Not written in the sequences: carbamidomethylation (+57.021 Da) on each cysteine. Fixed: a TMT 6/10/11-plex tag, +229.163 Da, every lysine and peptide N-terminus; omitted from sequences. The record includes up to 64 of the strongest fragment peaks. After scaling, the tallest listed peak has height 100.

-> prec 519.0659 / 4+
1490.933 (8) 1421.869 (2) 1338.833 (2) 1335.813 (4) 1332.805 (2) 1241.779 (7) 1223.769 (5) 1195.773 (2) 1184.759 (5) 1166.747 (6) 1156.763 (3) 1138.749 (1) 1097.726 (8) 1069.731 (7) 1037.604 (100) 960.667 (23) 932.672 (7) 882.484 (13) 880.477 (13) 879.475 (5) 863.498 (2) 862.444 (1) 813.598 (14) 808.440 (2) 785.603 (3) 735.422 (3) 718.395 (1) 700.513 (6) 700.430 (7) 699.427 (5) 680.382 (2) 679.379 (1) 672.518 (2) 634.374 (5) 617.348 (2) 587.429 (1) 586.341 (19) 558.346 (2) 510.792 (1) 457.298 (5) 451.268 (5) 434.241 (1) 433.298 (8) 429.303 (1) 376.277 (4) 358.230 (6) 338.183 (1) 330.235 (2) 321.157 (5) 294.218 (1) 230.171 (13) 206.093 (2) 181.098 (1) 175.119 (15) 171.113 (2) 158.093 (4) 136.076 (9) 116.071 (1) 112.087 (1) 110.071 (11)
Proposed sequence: KIIFHSGPTNSGK
Match confidence: confident, 99%
Modifications: only the fixed ones; Theoretical neutral mass: 2072.2351 Da; Error: -0.3 ppm; Matched intensity: 37%; Protein: ATP-dependent RNA helicase SUPV3L1, mitochondrial (SUPV3L1, Q8IYB8); Residues: 201-213; Species: Homo sapiens; Observed mass: 2072.234 Da; Order not shown by the fragments: N10-S11
Labelled peaks: 960.667 = b4 | 813.598 = b3 | 230.171 = whole tag | 110.071 = Imm-H | 433.298 = y2 | 1097.726 = b5 | 1069.731 = a5 | 1241.779 = b7 | 932.672 = a4 | 700.513 = b2 | 1166.747 = b6-H2O | 1184.759 = b6 | 634.374 = y4 | 1223.769 = b7-H2O | 376.277 = y1 | 735.422 = y5 | 785.603 = a3 | 1156.763 = a6 | 672.518 = a2 | 1338.833 = b8 | 1421.869 = b9-H2O | 617.348 = y4-NH3 | 294.218 = b1²⁺ | 587.429 = b1 | 718.395 = y5-NH3

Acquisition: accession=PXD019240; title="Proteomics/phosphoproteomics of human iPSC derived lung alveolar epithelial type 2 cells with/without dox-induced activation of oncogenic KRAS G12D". Derived from Homo sapiens. Conditions of this sample: strain: iPSC line with NKX2-1 GFP and SFTPC tdTomato reporters; material: iPSC-derived alveolar epithelial type 2 cells; genotype: doxycycline-inducible KRAS G12D in AAVS1; extract: whole proteome; tmt mix: doxycycline vs vehicle. The proteins had been digested by trypsin. Instrument = Q Exactive HF-X. Fragment peaks have been charge-reduced to 1+ wherever their charge could be determined.